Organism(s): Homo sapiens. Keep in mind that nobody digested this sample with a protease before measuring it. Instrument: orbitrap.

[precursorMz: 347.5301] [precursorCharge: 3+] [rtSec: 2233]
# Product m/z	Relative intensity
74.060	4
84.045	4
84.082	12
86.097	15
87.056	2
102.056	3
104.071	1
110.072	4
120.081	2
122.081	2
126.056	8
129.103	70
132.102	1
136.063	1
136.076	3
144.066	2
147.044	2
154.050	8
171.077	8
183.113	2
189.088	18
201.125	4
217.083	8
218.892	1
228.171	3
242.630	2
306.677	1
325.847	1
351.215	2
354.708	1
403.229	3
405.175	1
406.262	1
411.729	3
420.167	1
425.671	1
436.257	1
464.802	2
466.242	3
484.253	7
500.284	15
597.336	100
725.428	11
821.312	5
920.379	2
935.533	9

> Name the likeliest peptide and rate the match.
SEVKPPRDI, 99%

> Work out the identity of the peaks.
y1 = 132.102; y3 = 403.229; y4 = 500.284; y5 = 597.336; y6 = 725.428; b2 = 217.083; y6-NH3^2+ = 354.708; y8-H2O = 935.533; a2 = 189.088; int. VK = 228.171; int. PPR = 351.215; int. PPRD = 466.242; imm. E-H2O = 84.045; imm. K-NH3 = 84.082; imm. L/I = 86.097; imm. E = 102.056

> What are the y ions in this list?
y1, y3, y4, y5 and y6.

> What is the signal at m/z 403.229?
The ion y3 accounts for m/z 403.229: the last 3 residues (RDI), charge 1+.

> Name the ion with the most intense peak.
m/z 597.336 is identified as y5, representing the last 5 residues (PPRDI), charge 1+.

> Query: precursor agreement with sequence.
A theoretical m/z of 347.5293 puts the error at +2.2 ppm.